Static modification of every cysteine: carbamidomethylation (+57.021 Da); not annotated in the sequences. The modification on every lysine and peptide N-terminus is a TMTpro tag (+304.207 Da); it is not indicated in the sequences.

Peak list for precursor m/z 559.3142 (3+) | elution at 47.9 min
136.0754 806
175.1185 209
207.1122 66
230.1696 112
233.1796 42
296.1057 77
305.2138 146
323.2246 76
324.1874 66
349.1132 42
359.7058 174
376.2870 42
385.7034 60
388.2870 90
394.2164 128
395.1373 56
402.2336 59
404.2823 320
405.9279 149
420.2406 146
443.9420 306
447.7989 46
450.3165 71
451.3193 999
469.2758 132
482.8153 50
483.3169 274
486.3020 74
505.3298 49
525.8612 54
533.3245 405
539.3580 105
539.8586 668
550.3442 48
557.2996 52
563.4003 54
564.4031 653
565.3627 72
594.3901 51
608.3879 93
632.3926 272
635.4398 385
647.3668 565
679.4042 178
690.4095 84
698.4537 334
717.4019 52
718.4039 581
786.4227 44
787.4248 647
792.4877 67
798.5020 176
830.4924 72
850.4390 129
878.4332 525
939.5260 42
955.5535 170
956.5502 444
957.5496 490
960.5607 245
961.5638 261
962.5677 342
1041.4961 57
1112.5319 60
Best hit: VENACYALK
Posterior probability: 0.99
Modifications: only the fixed ones; Chemical formula: C62[13C]14H124N14[15N]4O21S; Calculated mass: 1674.9260 Da; Share of listed intensity explained: 45%; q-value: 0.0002; From protein: Translin-associated protein X (TSNAX, Q99598); Location: 253-261; Taxon: Homo sapiens; Observed mass: 1674.921 Da; Residues the ladder does not order: none
Peaks accounted for: 136.08 -> Y immonium, 305.21 -> whole tag, 376.29 -> a(1), 395.14 -> int ACY, 404.28 -> b(1), 451.32 -> y(1), 505.33 -> a(2), 533.32 -> b(2), 564.40 -> y(2), 635.44 -> y(3), 647.37 -> b(3), 690.41 -> a(4), 718.40 -> b(4), 798.50 -> y(4), 850.44 -> a(5), 878.43 -> b(5), 1041.50 -> b(6), 1112.53 -> b(7)

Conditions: The sample under study is from Homo sapiens. Sample conditions: strain: SK-N-BE(2)C; material: cells; medium: DMEM with 10% fetal bovine serum; mixed conditions: Regorafenib vs DMSO vehicle, DHODH shRNA knockdown vs LacZ control; fraction: fraction 7. Peptides were produced with trypsin as the protease. For these measurements the instrument was Orbitrap Fusion Lumos and fragmentation was done by HCD.